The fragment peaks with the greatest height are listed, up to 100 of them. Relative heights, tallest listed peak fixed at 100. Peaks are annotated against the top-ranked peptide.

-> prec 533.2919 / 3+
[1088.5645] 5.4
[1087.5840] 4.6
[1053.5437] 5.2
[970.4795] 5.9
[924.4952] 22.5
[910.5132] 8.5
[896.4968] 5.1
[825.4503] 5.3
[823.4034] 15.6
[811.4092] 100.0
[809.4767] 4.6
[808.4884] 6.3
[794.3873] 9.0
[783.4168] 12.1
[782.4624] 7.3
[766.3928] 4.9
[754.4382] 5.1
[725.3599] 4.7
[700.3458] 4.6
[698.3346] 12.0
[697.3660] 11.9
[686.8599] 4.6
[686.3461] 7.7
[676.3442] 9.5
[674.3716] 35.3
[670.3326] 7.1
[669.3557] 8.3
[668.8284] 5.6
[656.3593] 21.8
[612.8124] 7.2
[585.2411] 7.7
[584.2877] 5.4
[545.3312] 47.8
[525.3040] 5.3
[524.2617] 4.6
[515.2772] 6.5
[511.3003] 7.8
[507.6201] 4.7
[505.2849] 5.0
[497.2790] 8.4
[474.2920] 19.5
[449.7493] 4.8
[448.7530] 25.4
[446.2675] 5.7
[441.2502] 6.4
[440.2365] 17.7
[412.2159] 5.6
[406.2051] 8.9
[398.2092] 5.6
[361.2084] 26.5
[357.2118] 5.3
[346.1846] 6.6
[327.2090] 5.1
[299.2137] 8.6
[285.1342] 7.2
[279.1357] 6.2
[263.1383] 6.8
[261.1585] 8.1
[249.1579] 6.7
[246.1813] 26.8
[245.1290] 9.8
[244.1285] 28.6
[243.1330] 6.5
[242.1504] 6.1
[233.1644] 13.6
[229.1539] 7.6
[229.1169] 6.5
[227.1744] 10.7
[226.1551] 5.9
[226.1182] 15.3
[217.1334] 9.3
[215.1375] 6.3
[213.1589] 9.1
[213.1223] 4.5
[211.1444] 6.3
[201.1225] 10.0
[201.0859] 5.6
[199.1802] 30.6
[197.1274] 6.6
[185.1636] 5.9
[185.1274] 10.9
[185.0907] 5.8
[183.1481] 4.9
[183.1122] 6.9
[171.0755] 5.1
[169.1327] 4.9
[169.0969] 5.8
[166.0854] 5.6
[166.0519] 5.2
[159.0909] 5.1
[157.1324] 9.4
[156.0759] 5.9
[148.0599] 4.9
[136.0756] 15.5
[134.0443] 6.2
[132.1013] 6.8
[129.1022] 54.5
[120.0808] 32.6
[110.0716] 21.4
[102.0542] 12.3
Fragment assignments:
- imm(E), 102.05
- imm(H), 110.07
- imm(F), 120.08
- internal AL-28, 157.13
- internal AL, 185.13
- a2, 199.18
- internal EA, 201.09
- internal LD-28, 201.12
- internal IE-28, 215.14
- b2, 227.17
- internal LD, 229.12
- y2-17, 229.15
- internal LF-28, 233.16
- internal IE, 243.13
- internal DK, 244.13
- internal DK M+1, 245.13
- y2, 246.18
- internal LF, 261.16
- internal FH, 285.13
- internal LDK, 357.21
- y3, 361.21
- b7^2, 406.21
- y4, 474.29
- b4, 511.30
- y5, 545.33
- y11^2, 612.81
- y6-18, 656.36
- y6, 674.37
- y12^2, 686.35
- b6, 697.37
- a7, 783.42
- b7-17, 794.39
- b7, 811.41
- a8, 896.50
- b8, 924.50
- b9, 1053.54
- y10, 1087.58
Best hit: LLFHGENIEALDKV [near certain, 99%]
Molecular formula: C73H116N18O22
Calculated mass: 1596.8512 Da
Matched intensity: 56%
Backbone bonds with an ion: 10 of 13

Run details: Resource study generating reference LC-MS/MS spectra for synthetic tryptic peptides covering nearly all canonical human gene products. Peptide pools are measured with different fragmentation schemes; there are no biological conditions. Recorded for this sample: run type: standard. Fragmentation was carried out by HCD. These are synthetic peptides, not a digest.